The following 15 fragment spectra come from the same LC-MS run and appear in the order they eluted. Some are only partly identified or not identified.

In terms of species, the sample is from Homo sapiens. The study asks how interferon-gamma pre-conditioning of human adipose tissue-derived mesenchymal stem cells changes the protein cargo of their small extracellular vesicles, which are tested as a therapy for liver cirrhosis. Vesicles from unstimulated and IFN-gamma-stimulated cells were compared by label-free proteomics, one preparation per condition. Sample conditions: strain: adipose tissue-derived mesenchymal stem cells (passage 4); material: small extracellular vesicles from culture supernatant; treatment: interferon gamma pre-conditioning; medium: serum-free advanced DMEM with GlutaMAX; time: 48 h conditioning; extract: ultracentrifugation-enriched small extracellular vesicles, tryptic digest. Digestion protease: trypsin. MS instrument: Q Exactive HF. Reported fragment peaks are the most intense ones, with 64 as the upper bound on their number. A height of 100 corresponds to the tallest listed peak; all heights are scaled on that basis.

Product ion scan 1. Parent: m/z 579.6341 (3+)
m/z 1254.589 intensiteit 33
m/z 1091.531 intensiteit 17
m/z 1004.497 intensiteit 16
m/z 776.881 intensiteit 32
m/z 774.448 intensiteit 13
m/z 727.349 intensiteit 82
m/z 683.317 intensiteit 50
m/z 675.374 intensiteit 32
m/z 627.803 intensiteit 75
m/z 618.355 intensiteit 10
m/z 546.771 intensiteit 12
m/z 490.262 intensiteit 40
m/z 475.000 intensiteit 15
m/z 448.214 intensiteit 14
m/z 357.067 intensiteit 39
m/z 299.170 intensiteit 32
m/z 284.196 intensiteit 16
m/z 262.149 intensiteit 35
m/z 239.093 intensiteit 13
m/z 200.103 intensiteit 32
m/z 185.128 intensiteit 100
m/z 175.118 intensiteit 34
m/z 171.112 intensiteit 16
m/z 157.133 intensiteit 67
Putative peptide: IAVAQYSDDVKVE(cam)SR
Assignment confidence: long shot
Other possibilities: IAVAQYSDDVK(cam)VESR (long shot); IAVAQYSDD(cam)VKVESR (long shot); IAVAQYSD(cam)DVKVESR (long shot)
Ion assignments (top candidate): a2 = 157.13, int AV = 171.11, y1 = 175.12, b2 = 185.13, int AQ = 200.10, y2 = 262.15, b3 = 284.20, int VAQ = 299.17, y3 = 448.21, y10^2 = 627.80, y5 = 675.37, y11-17^2 = 683.32, y12^2 = 727.35, y6 = 774.45, y13^2 = 776.88, y8 = 1004.50, y9 = 1091.53, y10 = 1254.59

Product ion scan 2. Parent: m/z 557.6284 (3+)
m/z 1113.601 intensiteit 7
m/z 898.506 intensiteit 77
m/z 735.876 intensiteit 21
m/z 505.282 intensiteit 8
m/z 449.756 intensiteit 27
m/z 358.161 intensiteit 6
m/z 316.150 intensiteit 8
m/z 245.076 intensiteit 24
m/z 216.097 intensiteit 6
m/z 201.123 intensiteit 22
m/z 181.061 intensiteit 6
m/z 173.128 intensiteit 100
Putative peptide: SLDEISQPAQE(cam)LKR
Assignment confidence: long shot
Other possibilities: SLDEISQPAQELK(cam)R (long shot)
Ion assignments (top candidate): a2 = 173.13, b2 = 201.12, int SQ = 216.10, int DE = 245.08, b3 = 316.15, int LDE = 358.16, y7^2 = 449.76, y12^2 = 735.88, y7 = 898.51, y9 = 1113.60

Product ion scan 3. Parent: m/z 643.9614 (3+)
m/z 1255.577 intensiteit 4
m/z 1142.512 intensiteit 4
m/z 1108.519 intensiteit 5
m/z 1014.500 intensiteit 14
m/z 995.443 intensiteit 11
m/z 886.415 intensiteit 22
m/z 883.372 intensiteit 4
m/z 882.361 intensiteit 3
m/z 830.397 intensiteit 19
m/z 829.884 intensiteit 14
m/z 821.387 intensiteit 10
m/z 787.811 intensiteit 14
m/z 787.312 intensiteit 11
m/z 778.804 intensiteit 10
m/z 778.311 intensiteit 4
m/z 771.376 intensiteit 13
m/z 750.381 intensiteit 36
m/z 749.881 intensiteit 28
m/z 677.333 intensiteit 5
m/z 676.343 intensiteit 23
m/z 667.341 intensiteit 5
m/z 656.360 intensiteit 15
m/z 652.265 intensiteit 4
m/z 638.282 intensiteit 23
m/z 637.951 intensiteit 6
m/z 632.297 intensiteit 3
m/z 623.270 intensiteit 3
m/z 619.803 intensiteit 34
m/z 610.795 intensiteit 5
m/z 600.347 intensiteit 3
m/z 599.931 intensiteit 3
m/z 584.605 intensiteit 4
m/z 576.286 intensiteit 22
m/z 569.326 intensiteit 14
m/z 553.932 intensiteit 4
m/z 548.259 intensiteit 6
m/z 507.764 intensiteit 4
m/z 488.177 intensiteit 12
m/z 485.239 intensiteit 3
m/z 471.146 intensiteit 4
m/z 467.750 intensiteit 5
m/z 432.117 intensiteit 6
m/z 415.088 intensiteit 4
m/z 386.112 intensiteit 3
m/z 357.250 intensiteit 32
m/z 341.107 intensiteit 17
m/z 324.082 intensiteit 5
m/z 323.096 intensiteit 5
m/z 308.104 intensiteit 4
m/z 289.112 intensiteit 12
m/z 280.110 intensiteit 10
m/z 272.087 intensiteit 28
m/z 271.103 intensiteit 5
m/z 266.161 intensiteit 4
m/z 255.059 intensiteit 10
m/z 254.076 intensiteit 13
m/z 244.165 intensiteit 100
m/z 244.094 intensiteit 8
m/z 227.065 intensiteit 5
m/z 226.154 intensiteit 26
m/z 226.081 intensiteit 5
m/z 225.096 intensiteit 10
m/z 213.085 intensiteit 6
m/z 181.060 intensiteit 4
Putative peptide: (fo)-NEC(cam)FLSHKDDSPDLPK
Assignment confidence: likely
Other possibilities: nothing close
Ion assignments: int PD = 213.09, int SH = 225.10, y2-18 = 226.15, a2 = 244.09, y2 = 244.17, b2-18 = 254.08, b2-17 = 255.06, int HK = 266.16, b2 = 272.09, int C(cam)F-28 = 280.11, int C(cam)F = 308.10, y3 = 357.25, b3-17 = 415.09, b3 = 432.12, y9^2 = 507.76, y5 = 569.33, y10^2 = 576.29, y11-18^2 = 610.80, y11^2 = 619.80, prec-18^3 = 637.95, prec-17^3 = 638.28, y6 = 656.36, y12-18^2 = 667.34, y12^2 = 676.34, y13^2 = 749.88, y13^2+i = 750.38, y7 = 771.38, b13-18^2 = 778.31, b13-17^2 = 778.80, b13^2 = 787.31, b13^2+i = 787.81, y14-17^2 = 821.39, y14^2 = 829.88, b15-18^2 = 883.37, y8 = 886.42, y9 = 1014.50

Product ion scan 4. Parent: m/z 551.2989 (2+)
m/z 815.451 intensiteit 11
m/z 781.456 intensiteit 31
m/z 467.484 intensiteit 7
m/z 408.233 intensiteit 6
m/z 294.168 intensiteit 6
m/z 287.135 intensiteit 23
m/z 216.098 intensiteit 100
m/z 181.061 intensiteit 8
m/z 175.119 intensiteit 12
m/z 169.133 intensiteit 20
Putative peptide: unknown

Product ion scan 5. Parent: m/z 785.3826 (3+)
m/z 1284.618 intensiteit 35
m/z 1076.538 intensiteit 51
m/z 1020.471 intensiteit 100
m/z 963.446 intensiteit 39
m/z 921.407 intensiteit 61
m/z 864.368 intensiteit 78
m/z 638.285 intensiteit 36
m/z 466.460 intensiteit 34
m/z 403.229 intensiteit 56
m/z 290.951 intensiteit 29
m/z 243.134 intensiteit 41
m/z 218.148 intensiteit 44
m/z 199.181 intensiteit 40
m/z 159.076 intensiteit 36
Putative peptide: no confident match

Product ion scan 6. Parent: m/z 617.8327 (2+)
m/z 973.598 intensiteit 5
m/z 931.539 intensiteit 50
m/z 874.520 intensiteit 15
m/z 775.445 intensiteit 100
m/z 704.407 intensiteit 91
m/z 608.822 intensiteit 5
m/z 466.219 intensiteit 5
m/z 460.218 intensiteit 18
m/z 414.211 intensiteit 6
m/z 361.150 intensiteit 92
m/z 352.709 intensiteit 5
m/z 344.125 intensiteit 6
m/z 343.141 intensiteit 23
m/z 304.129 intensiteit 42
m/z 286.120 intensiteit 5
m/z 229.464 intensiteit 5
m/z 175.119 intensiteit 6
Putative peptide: (fo)-QFGVAPFTIAR
Assignment confidence: very likely
Other possibilities: nothing close
Matched intensity: 96%
Ion assignments: y1 = 175.12, b2-18 = 286.12, b2 = 304.13, b3-18 = 343.14, b3-17 = 344.13, y6^2 = 352.71, b3 = 361.15, b4 = 460.22, prec-18^2 = 608.82, y6 = 704.41, y7 = 775.45, y8 = 874.52, y9 = 931.54

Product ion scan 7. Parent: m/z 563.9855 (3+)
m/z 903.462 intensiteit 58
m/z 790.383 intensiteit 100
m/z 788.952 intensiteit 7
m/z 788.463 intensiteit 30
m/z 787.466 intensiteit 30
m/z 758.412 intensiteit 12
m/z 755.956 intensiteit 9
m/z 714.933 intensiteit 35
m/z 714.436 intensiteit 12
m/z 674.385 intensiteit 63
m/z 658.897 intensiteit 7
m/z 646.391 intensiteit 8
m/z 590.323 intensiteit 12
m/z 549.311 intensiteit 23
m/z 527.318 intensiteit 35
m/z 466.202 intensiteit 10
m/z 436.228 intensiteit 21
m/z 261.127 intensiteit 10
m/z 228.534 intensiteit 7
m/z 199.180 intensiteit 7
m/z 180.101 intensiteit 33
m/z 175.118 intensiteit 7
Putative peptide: KADIVFLLD(-h2o)GSINFR
Assignment confidence: likely
Other possibilities: KADIVFLLDGS(-h2o)INFR (long shot)
Ion assignments (top candidate): y1 = 175.12, y3 = 436.23, b5 = 527.32, y4 = 549.31, a6 = 646.39, b6 = 674.39, b14^2 = 758.41, b7 = 787.47, b7+i = 788.46, y7 = 790.38, y8 = 903.46

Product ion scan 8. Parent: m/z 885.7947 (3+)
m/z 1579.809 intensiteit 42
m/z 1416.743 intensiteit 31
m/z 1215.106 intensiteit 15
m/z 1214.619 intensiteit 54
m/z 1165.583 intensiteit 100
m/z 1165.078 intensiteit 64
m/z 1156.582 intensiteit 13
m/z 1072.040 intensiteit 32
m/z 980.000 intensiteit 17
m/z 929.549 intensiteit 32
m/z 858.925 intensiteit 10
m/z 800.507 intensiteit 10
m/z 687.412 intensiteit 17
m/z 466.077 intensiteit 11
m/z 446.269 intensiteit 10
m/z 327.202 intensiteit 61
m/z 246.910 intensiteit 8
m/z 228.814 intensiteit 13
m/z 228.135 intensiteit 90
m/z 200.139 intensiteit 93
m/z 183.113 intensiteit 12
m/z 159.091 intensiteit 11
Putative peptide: NLVWNAGALHYSDE(cam)VEIIQGLTR
Assignment confidence: long shot
Other possibilities: NLVWNAGALHYSD(cam)EVEIIQGLTR (long shot)
Ion assignments (top candidate): immonium W = 159.09, a2 = 200.14, b2 = 228.14, b3 = 327.20, y4 = 446.27, y6 = 687.41, y7 = 800.51, y14^2 = 858.93, y8 = 929.55, y19^2 = 1072.04, y20-17^2 = 1156.58, y20^2 = 1165.08, y20^2+i = 1165.58, y21^2 = 1214.62, y12 = 1416.74, y13 = 1579.81

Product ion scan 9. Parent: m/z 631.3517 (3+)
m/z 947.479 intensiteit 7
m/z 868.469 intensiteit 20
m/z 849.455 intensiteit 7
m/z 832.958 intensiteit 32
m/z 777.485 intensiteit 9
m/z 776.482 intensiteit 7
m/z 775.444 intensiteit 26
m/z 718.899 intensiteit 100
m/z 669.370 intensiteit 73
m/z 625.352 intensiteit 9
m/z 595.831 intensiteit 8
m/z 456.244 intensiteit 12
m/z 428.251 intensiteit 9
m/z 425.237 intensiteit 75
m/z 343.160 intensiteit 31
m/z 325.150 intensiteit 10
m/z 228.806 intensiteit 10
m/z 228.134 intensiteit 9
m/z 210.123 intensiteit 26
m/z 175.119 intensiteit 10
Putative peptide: (fo)-KADIVFLLDGSINFRR
Assignment confidence: very likely
Other possibilities: nothing close
Matched intensity: 95%
Ion assignments: y1 = 175.12, b2-18 = 210.12, b2 = 228.13, b3-18 = 325.15, b3 = 343.16, y7^2 = 425.24, a4 = 428.25, b4 = 456.24, y10^2 = 595.83, prec-18^3 = 625.35, y11^2 = 669.37, y12^2 = 718.90, y13^2 = 775.44, y14^2 = 832.96, y7 = 849.46, y15^2 = 868.47, y8-17 = 947.48

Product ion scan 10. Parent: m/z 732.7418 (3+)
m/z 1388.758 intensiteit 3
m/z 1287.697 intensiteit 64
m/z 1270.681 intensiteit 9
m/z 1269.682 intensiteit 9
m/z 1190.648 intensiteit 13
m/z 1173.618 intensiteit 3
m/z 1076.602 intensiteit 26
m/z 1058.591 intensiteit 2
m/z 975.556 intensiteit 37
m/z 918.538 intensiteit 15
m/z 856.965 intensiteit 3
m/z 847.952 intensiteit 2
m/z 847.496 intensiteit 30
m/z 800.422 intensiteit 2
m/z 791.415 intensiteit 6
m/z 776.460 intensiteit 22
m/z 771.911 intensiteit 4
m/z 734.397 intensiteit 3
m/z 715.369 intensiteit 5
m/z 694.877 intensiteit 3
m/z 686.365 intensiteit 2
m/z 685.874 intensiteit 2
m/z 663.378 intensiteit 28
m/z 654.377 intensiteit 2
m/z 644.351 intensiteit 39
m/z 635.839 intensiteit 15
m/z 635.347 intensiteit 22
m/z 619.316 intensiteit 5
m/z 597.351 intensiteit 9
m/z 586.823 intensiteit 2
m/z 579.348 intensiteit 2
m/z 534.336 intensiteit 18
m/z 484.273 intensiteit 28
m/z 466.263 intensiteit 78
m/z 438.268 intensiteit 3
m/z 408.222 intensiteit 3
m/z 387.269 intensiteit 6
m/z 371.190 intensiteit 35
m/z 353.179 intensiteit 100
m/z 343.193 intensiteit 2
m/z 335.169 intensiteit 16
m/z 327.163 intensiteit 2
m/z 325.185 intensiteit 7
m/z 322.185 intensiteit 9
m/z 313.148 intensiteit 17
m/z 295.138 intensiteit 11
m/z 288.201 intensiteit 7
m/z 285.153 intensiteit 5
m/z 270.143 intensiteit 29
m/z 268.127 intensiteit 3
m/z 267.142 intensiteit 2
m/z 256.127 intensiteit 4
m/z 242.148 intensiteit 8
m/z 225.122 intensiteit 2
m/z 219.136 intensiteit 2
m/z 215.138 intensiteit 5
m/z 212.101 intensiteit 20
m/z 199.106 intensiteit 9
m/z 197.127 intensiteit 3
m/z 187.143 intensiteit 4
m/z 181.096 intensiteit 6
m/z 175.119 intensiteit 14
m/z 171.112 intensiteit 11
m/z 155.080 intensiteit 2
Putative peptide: (fo)-QLTLLGGPTPNTGAALEFVLR
Assignment confidence: very likely
Other possibilities: nothing close
Matched intensity: 92%
Ion assignments: int GP = 155.08, int LG = 171.11, y1 = 175.12, int PT-18 = 181.10, int LT-28 = 187.14, int LT-18 = 197.13, int PT = 199.11, int PN = 212.10, int LT = 215.14, a2 = 242.15, int GPT = 256.13, b2 = 270.14, y2 = 288.20, int TPN-18 = 295.14, int TPN = 313.15, int LGGP = 325.19, a3 = 343.19, b3-18 = 353.18, b3 = 371.19, y3 = 387.27, b4-18 = 466.26, b4 = 484.27, y4 = 534.34, b5-18 = 579.35, y11-18^2 = 586.82, b5 = 597.35, y12-18^2 = 635.35, y12-17^2 = 635.84, y12^2 = 644.35, b6 = 654.38, y5 = 663.38, y13-18^2 = 685.87, y13-17^2 = 686.37, y13^2 = 694.88, y14-18^2 = 734.40, y15^2 = 771.91, y6 = 776.46, y16^2 = 800.42, y7 = 847.50, y17-18^2 = 847.95, y17^2 = 856.97, y8 = 918.54, y9 = 975.56, y10-18 = 1058.59, y10 = 1076.60, y11-17 = 1173.62, y11 = 1190.65, y12-18 = 1269.68, y12-17 = 1270.68, y12 = 1287.70

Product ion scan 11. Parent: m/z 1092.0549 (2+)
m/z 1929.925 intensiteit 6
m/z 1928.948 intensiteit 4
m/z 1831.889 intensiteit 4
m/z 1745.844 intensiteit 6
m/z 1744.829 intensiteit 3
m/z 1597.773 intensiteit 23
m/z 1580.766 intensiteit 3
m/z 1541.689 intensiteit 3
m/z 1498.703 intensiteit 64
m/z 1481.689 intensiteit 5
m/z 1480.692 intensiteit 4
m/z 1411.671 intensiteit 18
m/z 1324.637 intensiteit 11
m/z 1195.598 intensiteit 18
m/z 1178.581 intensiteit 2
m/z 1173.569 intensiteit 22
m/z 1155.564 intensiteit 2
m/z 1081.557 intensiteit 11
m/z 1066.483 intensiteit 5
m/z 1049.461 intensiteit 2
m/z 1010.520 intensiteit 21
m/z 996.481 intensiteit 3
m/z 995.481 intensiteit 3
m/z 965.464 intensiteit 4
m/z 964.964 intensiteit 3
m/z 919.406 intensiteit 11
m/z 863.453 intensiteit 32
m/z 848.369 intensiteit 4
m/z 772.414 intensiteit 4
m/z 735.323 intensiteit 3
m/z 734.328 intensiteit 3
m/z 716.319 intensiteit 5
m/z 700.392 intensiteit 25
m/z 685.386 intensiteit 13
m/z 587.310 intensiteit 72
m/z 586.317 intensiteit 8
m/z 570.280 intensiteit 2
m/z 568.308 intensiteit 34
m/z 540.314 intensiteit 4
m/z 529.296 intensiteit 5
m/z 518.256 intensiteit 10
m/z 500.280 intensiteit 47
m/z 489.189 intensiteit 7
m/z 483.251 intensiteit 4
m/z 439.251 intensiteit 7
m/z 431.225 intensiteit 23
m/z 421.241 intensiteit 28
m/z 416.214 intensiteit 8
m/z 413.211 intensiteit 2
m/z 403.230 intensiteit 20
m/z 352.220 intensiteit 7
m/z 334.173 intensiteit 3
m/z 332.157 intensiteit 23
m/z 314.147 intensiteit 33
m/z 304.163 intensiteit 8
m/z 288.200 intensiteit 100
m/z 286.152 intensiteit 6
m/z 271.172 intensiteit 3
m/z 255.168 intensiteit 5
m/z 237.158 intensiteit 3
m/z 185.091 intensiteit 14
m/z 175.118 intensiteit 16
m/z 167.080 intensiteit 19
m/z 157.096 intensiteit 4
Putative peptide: (fo)-LLPSFVSSENAFYLSPDIR
Assignment confidence: very likely
Other possibilities: nothing close
Matched intensity: 89%
Ion assignments: int PS-28 = 157.10, int PS-18 = 167.08, y1 = 175.12, int PS = 185.09, b2-18 = 237.16, b2 = 255.17, y2-17 = 271.17, y2 = 288.20, int PSF-18 = 314.15, int PSF = 332.16, int SFV = 334.17, b3 = 352.22, y3 = 403.23, b4-18 = 421.24, int PSFV = 431.23, b4 = 439.25, y4-17 = 483.25, y4 = 500.28, int PSFVS = 518.26, b5-18 = 568.31, y5-17 = 570.28, b5 = 586.32, y5 = 587.31, b6 = 685.39, y6 = 700.39, b7 = 772.41, y7 = 863.45, y17^2 = 964.96, y17^2+i = 965.46, y8 = 1010.52, y9 = 1081.56, b11-18 = 1155.56, b11 = 1173.57, y10-17 = 1178.58, y10 = 1195.60, y11 = 1324.64, y12 = 1411.67, y13-18 = 1480.69, y13-17 = 1481.69, y13 = 1498.70, y14 = 1597.77, y15 = 1744.83, y15+i = 1745.84

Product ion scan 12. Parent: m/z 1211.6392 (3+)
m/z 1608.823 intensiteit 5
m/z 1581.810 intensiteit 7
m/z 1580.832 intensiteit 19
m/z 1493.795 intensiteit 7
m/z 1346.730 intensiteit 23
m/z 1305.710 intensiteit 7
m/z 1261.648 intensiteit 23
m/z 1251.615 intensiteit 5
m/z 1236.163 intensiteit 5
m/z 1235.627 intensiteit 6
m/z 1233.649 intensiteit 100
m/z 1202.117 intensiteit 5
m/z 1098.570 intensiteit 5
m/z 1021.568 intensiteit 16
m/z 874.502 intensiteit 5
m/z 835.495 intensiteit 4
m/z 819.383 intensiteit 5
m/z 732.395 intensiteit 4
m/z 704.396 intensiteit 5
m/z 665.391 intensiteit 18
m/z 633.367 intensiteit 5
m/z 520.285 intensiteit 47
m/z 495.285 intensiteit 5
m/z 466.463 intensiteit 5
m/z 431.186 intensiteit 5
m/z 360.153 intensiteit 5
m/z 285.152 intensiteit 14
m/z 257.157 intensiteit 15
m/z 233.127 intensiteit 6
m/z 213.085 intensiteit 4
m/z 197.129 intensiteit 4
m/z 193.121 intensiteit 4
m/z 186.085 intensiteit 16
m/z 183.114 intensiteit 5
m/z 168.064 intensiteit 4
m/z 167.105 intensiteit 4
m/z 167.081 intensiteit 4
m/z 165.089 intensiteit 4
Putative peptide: unidentified

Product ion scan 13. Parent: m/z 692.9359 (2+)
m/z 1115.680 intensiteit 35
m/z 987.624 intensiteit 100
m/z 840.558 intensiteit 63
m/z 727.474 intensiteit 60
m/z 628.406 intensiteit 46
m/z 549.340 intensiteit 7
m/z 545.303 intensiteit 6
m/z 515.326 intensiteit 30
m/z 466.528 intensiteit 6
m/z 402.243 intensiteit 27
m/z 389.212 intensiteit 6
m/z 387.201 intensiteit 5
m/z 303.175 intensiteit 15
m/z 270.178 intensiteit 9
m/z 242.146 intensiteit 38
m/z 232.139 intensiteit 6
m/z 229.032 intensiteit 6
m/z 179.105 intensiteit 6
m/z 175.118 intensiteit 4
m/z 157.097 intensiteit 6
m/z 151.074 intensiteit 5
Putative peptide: GVLQFLVLLVAGR
Assignment confidence: near certain
Other possibilities: nothing close
Matched intensity: 93%
Ion assignments: b2 = 157.10, y1 = 175.12, y2 = 232.14, int LQ = 242.15, b3 = 270.18, y3 = 303.18, int LQF = 389.21, y4 = 402.24, y5 = 515.33, b5 = 545.30, y6 = 628.41, y7 = 727.47, y8 = 840.56, y9 = 987.62, y10 = 1115.68

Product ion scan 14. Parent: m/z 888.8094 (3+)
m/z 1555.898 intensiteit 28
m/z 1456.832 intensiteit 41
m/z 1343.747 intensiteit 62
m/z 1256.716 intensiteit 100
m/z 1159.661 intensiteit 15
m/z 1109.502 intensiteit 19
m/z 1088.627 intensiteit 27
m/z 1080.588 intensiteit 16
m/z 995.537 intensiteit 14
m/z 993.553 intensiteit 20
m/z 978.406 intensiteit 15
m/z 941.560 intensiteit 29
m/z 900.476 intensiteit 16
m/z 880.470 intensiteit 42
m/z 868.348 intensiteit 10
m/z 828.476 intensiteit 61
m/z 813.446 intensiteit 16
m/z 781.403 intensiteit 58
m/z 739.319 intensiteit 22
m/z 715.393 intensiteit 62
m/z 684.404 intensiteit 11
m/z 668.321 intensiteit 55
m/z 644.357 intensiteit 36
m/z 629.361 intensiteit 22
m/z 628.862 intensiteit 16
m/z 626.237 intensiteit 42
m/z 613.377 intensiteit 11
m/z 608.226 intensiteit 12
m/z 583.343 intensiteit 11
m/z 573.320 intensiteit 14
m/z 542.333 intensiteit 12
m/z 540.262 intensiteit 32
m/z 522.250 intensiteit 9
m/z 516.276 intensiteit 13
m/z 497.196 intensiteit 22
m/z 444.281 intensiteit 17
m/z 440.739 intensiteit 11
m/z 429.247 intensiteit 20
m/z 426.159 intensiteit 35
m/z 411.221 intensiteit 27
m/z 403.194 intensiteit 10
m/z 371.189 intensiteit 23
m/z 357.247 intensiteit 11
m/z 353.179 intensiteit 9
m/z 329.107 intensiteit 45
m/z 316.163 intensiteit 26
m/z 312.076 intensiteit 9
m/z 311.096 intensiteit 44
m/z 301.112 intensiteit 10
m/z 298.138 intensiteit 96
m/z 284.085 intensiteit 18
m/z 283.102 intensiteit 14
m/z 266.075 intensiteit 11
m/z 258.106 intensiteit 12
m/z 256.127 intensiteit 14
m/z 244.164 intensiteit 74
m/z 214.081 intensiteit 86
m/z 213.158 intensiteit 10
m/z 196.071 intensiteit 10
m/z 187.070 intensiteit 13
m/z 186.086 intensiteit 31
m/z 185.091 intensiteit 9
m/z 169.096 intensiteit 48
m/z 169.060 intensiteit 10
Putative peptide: (fo)-NADPAELEQIVLSPAFILAAESLPK
Assignment confidence: very likely
Other possibilities: nothing close
Matched intensity: 82%
Ion assignments: int PA = 169.10, int SP = 185.09, a2 = 186.09, int AD = 187.07, b2-18 = 196.07, int IV = 213.16, b2 = 214.08, y2 = 244.16, int SPA = 256.13, int EQ = 258.11, int PAE = 298.14, a3 = 301.11, b3-18 = 311.10, int PAF = 316.16, b3 = 329.11, int LEQ-18 = 353.18, y3 = 357.25, int LEQ = 371.19, int SPAF = 403.19, int PAEL = 411.22, b4 = 426.16, int PAFI = 429.25, y4 = 444.28, b5 = 497.20, int PAELE = 540.26, int PAFIL = 542.33, y5 = 573.32, b6-18 = 608.23, b6 = 626.24, y12^2 = 628.86, y12^2+i = 629.36, y6 = 644.36, int PAELEQ = 668.32, y7 = 715.39, b7 = 739.32, y8 = 828.48, y9 = 941.56, b9-18 = 978.41, y10 = 1088.63, b10 = 1109.50, y11 = 1159.66, y12 = 1256.72, y13 = 1343.75, y14 = 1456.83, y15 = 1555.90

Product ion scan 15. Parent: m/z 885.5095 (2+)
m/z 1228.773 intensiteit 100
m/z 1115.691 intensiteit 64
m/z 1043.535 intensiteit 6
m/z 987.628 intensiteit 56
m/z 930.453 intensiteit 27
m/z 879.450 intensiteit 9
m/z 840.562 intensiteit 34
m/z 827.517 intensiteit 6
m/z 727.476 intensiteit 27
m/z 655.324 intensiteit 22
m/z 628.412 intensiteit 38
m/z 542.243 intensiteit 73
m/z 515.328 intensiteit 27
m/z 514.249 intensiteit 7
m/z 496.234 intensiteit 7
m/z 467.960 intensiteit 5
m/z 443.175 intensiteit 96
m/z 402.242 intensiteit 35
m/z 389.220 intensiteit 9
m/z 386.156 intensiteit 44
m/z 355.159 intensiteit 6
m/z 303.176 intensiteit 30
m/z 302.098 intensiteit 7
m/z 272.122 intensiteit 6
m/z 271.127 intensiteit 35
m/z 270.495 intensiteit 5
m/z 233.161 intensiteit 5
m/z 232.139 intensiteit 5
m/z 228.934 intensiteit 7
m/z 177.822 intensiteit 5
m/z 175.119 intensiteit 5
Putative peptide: (fo)-IEDGVLQFLVLLVAGR
Assignment confidence: very likely
Other possibilities: nothing close
Matched intensity: 92%
Ion assignments: y1 = 175.12, y2 = 232.14, b2 = 271.13, int DGV = 272.12, int EDG = 302.10, y3 = 303.18, b3 = 386.16, y4 = 402.24, b4 = 443.18, a5 = 514.25, y5 = 515.33, b5 = 542.24, y6 = 628.41, b6 = 655.32, y7 = 727.48, y8 = 840.56, b8 = 930.45, y9 = 987.63, b9 = 1043.54, y10 = 1115.69, y11 = 1228.77